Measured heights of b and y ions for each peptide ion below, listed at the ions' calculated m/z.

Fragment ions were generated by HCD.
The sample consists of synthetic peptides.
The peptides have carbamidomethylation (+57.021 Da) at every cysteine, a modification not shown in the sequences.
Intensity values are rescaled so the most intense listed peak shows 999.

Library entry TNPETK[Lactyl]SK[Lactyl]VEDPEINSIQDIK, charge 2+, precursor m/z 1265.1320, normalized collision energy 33
mz 147.1128 intensity 183 <y(1)>, mz 260.1969 intensity 352 <y(2)>, mz 616.3665 intensity 242 <y(5)>, mz 817.4414 intensity 365 <y(7)>, mz 1156.6208 intensity 999 <y(10)>, mz 1271.6478 intensity 296 <y(11)>, mz 1400.6903 intensity 267 <y(12)>, mz 1499.7588 intensity 261 <y(13)>

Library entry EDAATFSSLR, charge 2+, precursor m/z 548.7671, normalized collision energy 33
mz 175.1190 intensity 157 <y(1)>, mz 245.0768 intensity 274 <b(2)>, mz 288.2030 intensity 43 <y(2)>, mz 305.1714 intensity 12 <y(5) 2+>, mz 316.1139 intensity 165 <b(3)>, mz 355.6952 intensity 15 <y(6) 2+>, mz 375.2350 intensity 120 <y(3)>, mz 387.1510 intensity 17 <b(4)>, mz 462.2671 intensity 558 <y(4)>, mz 609.3355 intensity 759 <y(5)>,
mz 710.3832 intensity 999 <y(6)>, mz 781.4203 intensity 456 <y(7)>, mz 852.4574 intensity 325 <y(8)>, mz 967.4843 intensity 91 <y(9)>

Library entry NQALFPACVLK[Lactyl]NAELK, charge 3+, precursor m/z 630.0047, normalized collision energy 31
mz 147.1128 intensity 340 <y(1)>, mz 243.1088 intensity 471 <b(2)>, mz 260.1969 intensity 110 <y(2)>, mz 314.1459 intensity 349 <b(3)>, mz 389.2395 intensity 101 <y(3)>, mz 427.2299 intensity 311 <b(4)>, mz 444.2635 intensity 33 <y(7) 2+>, mz 460.2766 intensity 55 <y(4)>, mz 574.2984 intensity 999 <b(5)>, mz 671.3511 intensity 10 <b(6)>,
mz 742.3882 intensity 83 <b(7)>, mz 774.4356 intensity 375 <y(6)>, mz 887.5197 intensity 398 <y(7)>, mz 902.4189 intensity 43 <b(8)>, mz 986.5881 intensity 131 <y(8)>

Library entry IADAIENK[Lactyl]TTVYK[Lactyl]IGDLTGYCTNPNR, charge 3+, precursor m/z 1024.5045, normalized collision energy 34
mz 175.1190 intensity 162 <y(1)>, mz 185.1284 intensity 52 <b(2)>, mz 300.1554 intensity 163 <b(3)>, mz 371.1925 intensity 999 <b(4)>, mz 484.2766 intensity 94 <b(5)>, mz 796.4143 intensity 68 <b(13) 2+>, mz 1228.6420 intensity 97 <b(11)>, mz 1480.6849 intensity 53 <y(13)>, mz 1591.8214 intensity 102 <b(13)>, mz 1704.9054 intensity 174 <b(14)>